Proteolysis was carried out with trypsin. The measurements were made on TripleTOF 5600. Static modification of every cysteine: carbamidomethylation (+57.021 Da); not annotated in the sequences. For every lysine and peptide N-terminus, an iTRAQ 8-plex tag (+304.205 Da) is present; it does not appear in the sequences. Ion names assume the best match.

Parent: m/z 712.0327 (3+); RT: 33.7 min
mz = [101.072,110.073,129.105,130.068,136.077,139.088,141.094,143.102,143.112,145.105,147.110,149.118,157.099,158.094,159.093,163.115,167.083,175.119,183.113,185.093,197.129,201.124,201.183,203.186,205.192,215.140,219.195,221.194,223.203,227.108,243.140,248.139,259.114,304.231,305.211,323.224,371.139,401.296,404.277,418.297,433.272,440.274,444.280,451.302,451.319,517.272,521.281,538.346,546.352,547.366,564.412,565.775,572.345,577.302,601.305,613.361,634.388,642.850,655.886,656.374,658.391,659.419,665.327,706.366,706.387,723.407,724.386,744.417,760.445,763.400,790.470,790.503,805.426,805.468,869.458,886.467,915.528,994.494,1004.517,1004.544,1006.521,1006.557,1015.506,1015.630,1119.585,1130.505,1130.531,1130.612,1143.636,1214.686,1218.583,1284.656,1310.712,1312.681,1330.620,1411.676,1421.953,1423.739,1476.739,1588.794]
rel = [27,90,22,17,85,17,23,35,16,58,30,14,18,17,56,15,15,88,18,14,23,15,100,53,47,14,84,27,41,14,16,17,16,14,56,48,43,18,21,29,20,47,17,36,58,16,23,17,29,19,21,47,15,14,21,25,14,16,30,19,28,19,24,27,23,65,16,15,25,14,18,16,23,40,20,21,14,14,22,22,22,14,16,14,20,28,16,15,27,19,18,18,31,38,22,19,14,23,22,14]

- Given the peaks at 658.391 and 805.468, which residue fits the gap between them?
  Gap: 147.077 | Match: phenylalanine (F) | Residue mass: 147.068

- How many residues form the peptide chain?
  14 residues long.

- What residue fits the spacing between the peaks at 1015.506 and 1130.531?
  For a gap of 115.025, the match is aspartate (D), with residue mass 115.027.

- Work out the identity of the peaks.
  immonium Q: 101.072
immonium Y: 136.077
y1-NH3: 158.094
y1: 175.119
cleaved tag: 305.211
b6(2+): 565.775
b7(2+): 601.305
y5: 658.391
b8(2+): 665.327
precursor-NH3(3+): 706.366
b3-NH3: 706.387
b3: 723.407
y6: 805.468
b4-NH3: 869.458
b4: 886.467
y8: 1004.544
b5: 1015.506
y9: 1119.585
b6: 1130.531
y11: 1411.676

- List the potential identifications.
  RFDYEDAQFQELLR [0.99]

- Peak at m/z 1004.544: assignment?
  m/z 1004.544 is y8: the last 8 residues (AQFQELLR), charge 1+.